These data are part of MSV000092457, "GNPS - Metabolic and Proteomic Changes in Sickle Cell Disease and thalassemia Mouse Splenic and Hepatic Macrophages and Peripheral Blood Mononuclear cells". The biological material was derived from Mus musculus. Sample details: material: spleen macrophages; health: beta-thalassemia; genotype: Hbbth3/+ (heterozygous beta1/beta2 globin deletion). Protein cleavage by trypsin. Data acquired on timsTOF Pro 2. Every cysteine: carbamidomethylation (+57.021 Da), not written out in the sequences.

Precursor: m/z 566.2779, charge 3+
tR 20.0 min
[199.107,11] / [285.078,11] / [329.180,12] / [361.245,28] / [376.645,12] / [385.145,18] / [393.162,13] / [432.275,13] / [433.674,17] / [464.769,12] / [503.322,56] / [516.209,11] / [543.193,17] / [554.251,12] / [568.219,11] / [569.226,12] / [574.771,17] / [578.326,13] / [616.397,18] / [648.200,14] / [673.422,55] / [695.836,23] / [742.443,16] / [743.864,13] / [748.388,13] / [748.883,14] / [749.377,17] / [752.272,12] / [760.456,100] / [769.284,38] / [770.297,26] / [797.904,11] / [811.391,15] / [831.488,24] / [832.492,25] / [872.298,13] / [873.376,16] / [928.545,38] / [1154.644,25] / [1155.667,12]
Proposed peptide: SNM[Oxidation]GHPEPASGLAALTK [almost certain]
Mods: oxidation on M3
Source protein: Fatty acid synthase (Fasn, P19096)
Protein's organism: Mus musculus
Precursor neutral mass: 1695.812 Da
Stretches of unproven order: S1-N2, M3-H5, P6-E7, L15-K17
Labelled peaks:
329.180: internal ASGL
361.245: y3
385.145: b7++
432.275: y4
433.674: b8++
464.769: y10++
503.322: y5
543.193: b5
616.397: y6
673.422: y7
742.443: y8-H2O
748.388: y15++
748.883: y15++ 13C
752.272: b7-NH3
760.456: y8
769.284: b7
831.488: y9
832.492: y9 13C
873.376: b9-CH4SO
928.545: y10
1154.644: y12